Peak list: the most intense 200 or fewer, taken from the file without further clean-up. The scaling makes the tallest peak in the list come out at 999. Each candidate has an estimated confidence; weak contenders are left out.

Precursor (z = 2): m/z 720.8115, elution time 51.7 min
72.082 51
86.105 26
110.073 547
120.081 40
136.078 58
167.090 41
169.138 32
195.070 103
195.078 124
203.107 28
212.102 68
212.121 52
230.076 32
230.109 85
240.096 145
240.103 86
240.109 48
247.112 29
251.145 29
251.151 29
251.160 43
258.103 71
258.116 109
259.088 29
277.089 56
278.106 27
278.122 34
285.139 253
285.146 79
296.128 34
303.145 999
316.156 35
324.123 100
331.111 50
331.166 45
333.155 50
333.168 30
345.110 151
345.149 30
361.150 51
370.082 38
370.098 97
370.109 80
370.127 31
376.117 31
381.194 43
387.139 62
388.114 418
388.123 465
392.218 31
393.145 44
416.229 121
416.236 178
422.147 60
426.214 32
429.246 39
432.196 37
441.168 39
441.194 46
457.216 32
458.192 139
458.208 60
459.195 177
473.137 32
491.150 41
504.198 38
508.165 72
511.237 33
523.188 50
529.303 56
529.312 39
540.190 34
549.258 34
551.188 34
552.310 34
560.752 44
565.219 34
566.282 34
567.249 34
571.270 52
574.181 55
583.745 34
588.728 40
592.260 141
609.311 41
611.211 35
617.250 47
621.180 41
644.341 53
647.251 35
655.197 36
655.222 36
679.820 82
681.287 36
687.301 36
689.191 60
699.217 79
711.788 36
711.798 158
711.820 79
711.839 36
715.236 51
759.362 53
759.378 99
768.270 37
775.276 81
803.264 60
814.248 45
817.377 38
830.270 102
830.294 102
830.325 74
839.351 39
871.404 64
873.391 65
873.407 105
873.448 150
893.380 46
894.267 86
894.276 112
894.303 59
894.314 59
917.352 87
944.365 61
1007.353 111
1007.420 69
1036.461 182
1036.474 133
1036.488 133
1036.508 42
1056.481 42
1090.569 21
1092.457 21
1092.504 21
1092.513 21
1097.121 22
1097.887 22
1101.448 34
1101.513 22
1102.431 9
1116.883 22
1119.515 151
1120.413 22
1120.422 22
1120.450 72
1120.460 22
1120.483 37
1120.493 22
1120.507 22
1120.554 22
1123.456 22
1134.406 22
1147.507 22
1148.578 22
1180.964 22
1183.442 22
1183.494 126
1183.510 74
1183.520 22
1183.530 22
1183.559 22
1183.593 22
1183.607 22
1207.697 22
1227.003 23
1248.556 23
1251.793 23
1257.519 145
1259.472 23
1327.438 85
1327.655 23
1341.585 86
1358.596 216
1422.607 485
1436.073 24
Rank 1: QEM[Oxidation]YNDDLIHF, 99%
Modified residues: oxidation on M3 | Calculated mass: 1439.6027 Da | Mass error: +4.0 ppm | Explained intensity: 29% | Bond coverage: 8 of 10 | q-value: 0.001 | Protein match: Amyloid-beta A4 precursor protein-binding family A member 2 (APBA2, Q99767) | Position in protein: 550-560 | Observed mass: 1439.608 Da | Order taken from the database: Q1-E2, H10-F11
Assignments: immonium H at 110.073 | immonium F at 120.081 | immonium Y at 136.078 | b2-H2O at 240.096 | y2 at 303.145 | b3-NH3 at 388.114 | y3 at 416.229 | internal-YNDD at 508.165 | y4 at 529.312 | y9-NH3 2+ at 583.745 | y9 2+ at 592.260 | y5 at 644.341 | prec-H2O 2+ at 711.798 | y6 at 759.362 | y7 at 873.407 | b7-H2O at 894.303 | y8 at 1036.474 | y9-CH4SO at 1119.515 | b9-H2O at 1120.450 | y9 at 1183.510 | y10-CH4SO at 1248.556 | b10-H2O at 1257.519

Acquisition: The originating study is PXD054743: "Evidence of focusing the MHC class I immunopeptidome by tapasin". The sample derives from Homo sapiens. Non-denaturing cell lysis, MHC class I immunoaffinity purification with pan-HLA class I antibody W6/32, acid elution of peptides, fractionation into 9 peptide pools per line; DDA on a SCIEX TripleTOF 5600+. No digest: the peptides were measured without adding a protease. MS instrument: TripleTOF 5600.